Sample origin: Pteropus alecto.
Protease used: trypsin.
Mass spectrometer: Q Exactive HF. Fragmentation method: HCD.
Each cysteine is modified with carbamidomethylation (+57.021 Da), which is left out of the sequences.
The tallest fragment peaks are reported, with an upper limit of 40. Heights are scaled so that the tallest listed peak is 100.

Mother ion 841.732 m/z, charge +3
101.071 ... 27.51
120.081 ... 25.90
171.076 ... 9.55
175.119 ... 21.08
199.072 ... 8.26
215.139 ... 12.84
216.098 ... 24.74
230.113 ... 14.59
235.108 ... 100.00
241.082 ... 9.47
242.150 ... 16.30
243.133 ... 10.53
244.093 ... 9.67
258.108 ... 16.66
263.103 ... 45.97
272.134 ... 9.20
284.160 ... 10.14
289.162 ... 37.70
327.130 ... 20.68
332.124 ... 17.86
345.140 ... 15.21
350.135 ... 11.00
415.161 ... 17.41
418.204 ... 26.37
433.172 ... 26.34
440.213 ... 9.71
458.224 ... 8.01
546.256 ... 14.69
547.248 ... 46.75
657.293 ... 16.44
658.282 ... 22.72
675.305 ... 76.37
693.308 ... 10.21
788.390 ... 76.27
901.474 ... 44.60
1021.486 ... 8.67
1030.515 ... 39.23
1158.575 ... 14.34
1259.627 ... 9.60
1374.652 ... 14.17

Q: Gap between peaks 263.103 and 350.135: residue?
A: A residue mass of 87.032, that of serine (S), matches the observed gap of 87.032.

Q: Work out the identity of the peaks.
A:
y1: 175.119
y2: 289.162
y3: 418.204
y4: 547.248
y5: 675.305
y6: 788.390
y7: 901.474
y8: 1030.515
y9: 1158.575
y10: 1259.627
y11: 1374.652
b2: 263.103
b3: 350.135
b6: 693.308
b9: 1021.486
y2-NH3: 272.134
y5-H2O: 657.293
y5-NH3: 658.282
b3-H2O: 332.124
b4-H2O: 433.172
b5-H2O: 546.256
a2: 235.108
TL internal: 215.139
SQ internal: 216.098
TQ internal: 230.113
QL internal: 242.150
LE internal: 243.133
QD internal: 244.093
QE internal: 258.108
ESQ-H2O internal: 327.130
ESQ internal: 345.140
LESQ internal: 458.224
immonium Q: 101.071
immonium F: 120.081

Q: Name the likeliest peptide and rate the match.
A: DFSTLESQLQDTQELLQEENR (99%)

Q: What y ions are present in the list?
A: y1, y2, y3, y4, y5, y6, y7, y8, y9, y10 and y11.